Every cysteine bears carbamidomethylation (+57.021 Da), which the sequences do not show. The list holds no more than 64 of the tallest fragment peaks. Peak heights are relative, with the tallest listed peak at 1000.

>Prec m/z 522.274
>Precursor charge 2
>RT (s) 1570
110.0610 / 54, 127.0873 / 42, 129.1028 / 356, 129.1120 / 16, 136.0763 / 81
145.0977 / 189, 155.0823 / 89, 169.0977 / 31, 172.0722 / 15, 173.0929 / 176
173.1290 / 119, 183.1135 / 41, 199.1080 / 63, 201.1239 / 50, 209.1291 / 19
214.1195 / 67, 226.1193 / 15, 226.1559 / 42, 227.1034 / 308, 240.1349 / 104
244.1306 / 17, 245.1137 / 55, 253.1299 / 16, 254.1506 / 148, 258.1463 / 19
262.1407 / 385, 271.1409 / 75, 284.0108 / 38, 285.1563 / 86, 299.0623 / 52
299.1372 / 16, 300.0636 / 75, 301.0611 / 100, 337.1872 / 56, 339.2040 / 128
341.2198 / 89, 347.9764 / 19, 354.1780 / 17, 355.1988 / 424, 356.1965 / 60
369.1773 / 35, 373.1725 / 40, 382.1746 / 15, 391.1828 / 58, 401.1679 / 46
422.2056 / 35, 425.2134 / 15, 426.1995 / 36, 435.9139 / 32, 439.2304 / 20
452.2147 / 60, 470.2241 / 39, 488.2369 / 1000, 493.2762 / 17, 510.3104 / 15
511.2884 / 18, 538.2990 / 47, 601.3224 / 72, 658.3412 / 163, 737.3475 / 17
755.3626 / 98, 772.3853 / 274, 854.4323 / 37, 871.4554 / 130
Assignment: ATVNGLPEKD, 0.99
Modifications: none | Matched intensity: 75% | Protein: Leukocyte-associated immunoglobulin-like receptor 1 (LAIR1, Q6GTX8) | Location: 224-233
Fragment ions: 145.0977 a2, 155.0823 b2-H2O, 172.0722 int(NG), 173.0929 b2, 173.1290 int(TV-CO), 183.1135 int(TV-H2O), 199.1080 int(PE-CO), 201.1239 int(TV), 214.1195 int(VN), 227.1034 int(PE), 240.1349 int(EK-H2O), 244.1306 y2-H2O, 245.1137 y2-NH3, 254.1506 b3-H2O, 258.1463 int(EK), 262.1407 y2, 271.1409 int(VNG), 285.1563 int(NGL), 337.1872 int(PEK-H2O), 355.1988 int(PEK), 369.1773 b4-NH3, 373.1725 y3-H2O, 391.1828 y3, 425.2134 b5-H2O, 426.1995 b5-NH3, 470.2241 y4-H2O, 488.2369 y4, 538.2990 b6-H2O, 601.3224 y5, 658.3412 y6, 755.3626 y7-NH3, 772.3853 y7, 854.4323 y8-NH3, 871.4554 y8

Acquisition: Origin (species): Homo sapiens. Note that fragmentation was by HCD.